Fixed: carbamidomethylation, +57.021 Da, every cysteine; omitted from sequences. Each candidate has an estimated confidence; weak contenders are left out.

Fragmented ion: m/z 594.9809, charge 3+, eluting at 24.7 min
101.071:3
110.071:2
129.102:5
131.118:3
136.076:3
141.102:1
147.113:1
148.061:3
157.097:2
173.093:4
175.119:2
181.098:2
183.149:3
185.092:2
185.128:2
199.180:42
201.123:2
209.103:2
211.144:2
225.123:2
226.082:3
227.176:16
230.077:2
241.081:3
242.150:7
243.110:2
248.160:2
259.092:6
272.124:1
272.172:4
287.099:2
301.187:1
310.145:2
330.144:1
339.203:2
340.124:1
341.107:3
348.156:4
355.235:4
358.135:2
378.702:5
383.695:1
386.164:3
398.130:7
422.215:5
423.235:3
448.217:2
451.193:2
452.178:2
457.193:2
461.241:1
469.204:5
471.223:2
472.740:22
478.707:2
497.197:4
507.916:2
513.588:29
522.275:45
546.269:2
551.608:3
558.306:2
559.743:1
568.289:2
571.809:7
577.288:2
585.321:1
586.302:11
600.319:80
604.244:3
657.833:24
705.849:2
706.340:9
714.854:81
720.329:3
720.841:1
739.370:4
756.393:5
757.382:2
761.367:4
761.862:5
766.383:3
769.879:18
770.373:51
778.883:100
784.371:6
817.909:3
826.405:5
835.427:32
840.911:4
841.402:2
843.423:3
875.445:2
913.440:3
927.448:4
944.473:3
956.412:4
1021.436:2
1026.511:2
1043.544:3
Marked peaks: y1 +R at 175.119, y2 +P at 272.172, y6 at 756.393, y6++ at 378.702, y7 +S at 843.423, y7++ at 422.215, y8 +T at 944.473, y8++ at 472.740, y9 +V at 1043.544, y9++ at 522.275, y10++ +V at 571.809, y11++ +G at 600.319, y12++ +D at 657.833, y13++ +N at 714.854, y14++ +Q at 778.883, y15++ +L at 835.427, b2 +IL at 227.176, b3 +Q at 355.235, y6-NH3 at 739.370, y7-NH3 at 826.405, y8-NH3 at 927.448, y9-NH3 at 1026.511, y13-H2O++ at 705.849, y13-NH3++ at 706.340, y14-H2O++ at 769.879, y14-NH3++ at 770.373, a2 at 199.180, int(GV-CO) at 129.102, int(GV) at 157.097, int(SP) at 185.092, int(VT) at 201.123, int(ND) at 230.077, int(LQ) at 242.150, int(QN) at 243.110, int(DGV) at 272.124, int(NDG) at 287.099, int(QND) at 358.135, int(NDGV) at 386.164, int(LQND) at 471.223, immonium Q at 101.071
Best candidate: ILQNDGVVTSPCARPR (near certain, 99%)
Modifications: only the fixed ones | Molecular formula: C74H127N25O24S | Monoisotopic mass: 1781.9207 Da | Explained intensity: 76% | Neutral mass: 1781.921 Da

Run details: Conditions of this sample: run type: standard. Which fragmentation method? HCD. The peptides are synthetic standards.